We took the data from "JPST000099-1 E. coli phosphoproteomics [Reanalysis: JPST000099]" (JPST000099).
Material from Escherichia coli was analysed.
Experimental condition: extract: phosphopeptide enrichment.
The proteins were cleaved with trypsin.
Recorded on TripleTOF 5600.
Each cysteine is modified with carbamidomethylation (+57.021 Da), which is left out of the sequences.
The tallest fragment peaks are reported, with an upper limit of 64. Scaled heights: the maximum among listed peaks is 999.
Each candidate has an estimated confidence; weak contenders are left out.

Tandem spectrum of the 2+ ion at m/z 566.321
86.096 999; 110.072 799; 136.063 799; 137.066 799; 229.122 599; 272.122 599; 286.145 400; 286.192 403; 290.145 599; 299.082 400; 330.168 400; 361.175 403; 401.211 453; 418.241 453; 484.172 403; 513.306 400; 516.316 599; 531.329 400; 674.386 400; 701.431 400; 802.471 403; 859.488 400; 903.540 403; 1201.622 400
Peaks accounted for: 418.24 = y3 +DRK; 531.33 = y4 +I; 701.43 = y6 +GL; 802.47 = y7 +T; 903.54 = y8 +T; 229.12 = b2 +LD; 330.17 = b3 +T; 286.19 = y2-NH3; 401.21 = y3-NH3; 513.31 = y4-H2O; 86.10 = L/I immonium
Proposed peptide: LDTTGLIDRK, confident
Mods: none
Formula: C48H86N14O17
Bonds covered: 5 of 9
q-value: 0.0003
Protein: 3-oxoacyl-[acyl-carrier-protein] synthase 1 (fabB, P0A953)
Protein positions: 54-63
Residues the ladder does not order: L1-D2, G5-L6, D8-K10